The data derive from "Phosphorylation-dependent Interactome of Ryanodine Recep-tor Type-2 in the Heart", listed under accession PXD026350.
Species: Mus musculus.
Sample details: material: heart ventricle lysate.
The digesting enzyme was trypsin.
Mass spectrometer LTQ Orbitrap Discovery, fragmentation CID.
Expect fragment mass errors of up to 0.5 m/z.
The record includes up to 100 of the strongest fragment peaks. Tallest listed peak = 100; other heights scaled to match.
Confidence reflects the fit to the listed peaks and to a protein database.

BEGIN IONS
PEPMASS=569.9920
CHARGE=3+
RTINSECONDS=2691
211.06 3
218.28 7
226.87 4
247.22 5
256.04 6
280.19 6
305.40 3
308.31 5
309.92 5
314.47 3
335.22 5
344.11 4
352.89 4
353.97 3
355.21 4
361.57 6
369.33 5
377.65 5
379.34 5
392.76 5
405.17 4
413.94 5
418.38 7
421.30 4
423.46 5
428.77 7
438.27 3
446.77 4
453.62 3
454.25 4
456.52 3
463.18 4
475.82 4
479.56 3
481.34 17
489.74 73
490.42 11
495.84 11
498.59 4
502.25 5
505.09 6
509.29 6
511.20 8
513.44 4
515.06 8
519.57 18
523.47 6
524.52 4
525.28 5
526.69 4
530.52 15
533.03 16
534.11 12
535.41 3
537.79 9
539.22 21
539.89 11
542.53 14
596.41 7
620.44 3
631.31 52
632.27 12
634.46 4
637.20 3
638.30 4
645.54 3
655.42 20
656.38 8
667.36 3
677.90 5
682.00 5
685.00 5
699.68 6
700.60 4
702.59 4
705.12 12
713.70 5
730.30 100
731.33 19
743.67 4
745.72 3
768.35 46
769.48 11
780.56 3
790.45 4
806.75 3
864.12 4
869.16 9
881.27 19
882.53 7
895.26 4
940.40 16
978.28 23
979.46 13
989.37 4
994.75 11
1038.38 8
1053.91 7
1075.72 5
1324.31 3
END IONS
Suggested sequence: RLVFDVPLLNEH[Carbamidomethyl]AK (0.35) or RLVFDVPLLNE[Carbamidomethyl]HAK (0.35)
Measured neutral mass: 1706.954 Da
Annotated peaks for the leading candidate: y5 655.42; y6 768.35; y7 881.27; y8 978.28; y8^2 489.74; y9^2 539.22; b5 631.31; b6 730.30; b8 940.40; y5-H2O 637.20; b5 isotope 632.27; y5 isotope 656.38; b6 isotope 731.33; y6 isotope 769.48; y8 isotope 979.46